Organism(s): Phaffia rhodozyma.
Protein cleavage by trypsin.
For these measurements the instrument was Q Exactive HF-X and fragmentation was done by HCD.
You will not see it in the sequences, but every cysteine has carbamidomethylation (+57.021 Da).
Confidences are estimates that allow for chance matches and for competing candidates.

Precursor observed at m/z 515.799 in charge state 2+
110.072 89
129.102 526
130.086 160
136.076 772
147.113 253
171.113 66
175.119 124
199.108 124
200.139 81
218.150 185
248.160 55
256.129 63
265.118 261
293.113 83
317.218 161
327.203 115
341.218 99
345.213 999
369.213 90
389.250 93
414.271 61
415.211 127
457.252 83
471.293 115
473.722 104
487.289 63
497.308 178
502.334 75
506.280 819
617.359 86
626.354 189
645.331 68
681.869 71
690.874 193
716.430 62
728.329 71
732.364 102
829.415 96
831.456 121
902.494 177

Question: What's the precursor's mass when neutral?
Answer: (m/z − 1.00728) × 2 = 1029.583 Da.

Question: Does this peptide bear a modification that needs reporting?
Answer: Yes, modified as follows: a diglycine remnant of ubiquitin on K7.

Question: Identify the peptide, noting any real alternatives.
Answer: KADVDLK(gg)K, probability 0.99

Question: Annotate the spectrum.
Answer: y1-H2O = 129.102, y1-NH3 = 130.086, y1 = 147.113, b4-NH3++ = 199.108, b2 = 200.139, b5-H2O++ = 256.129, y2 = 389.250, y3 = 502.334, y4 = 617.359, y5 = 716.430, y6 = 831.456, y7 = 902.494